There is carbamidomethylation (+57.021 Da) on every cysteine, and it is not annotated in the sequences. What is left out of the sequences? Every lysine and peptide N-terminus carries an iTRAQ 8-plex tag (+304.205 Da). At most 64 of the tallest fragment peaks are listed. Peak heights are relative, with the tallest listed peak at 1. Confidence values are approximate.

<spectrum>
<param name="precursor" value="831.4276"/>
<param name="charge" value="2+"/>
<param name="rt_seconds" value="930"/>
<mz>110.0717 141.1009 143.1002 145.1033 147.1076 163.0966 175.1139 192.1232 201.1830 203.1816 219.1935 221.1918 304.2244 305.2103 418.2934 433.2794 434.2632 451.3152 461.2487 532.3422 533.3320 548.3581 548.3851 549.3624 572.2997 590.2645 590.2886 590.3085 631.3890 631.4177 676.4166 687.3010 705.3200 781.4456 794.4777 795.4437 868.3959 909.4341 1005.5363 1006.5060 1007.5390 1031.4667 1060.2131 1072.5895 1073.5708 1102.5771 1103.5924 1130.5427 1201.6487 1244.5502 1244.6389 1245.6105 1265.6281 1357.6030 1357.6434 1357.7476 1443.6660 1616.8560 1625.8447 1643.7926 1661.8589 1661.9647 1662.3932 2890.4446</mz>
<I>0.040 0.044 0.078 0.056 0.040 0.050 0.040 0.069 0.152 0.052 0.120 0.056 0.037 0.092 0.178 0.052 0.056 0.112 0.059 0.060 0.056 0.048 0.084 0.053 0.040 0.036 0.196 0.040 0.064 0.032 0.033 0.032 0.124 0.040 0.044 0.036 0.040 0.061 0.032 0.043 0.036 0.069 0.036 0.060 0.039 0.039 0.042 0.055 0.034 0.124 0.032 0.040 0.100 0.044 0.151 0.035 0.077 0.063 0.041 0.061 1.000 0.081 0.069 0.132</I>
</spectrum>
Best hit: INVYYN(deam)EATGGR
Match confidence: firm, 99%
Chemical formula: C66[13C]7H112N19[15N]O24 | Calculated mass: 1660.8364 Da | Error: +2.6 ppm | Backbone bonds with an ion: 7 of 11 | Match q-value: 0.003
Explained peaks: 461.2487 is y5, 590.2886 is y6, 705.3200 is y7, 868.3959 is y8, 1244.5502 is y11, 418.2934 is b1, 532.3422 is b2, 631.4177 is b3, 794.4777 is b4, 687.3010 is y7-H2O, 1661.8589 is parent

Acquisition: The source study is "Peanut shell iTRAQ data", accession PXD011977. Sample from Arachis hypogaea. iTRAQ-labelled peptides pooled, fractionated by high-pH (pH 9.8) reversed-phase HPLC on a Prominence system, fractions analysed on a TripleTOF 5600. Sample conditions: run type: fraction series; material: shell; extract: high-pH reversed-phase peptide fraction; itraq channels: mixed treatment conditions. Protease: trypsin. Source instrument: TripleTOF 5600.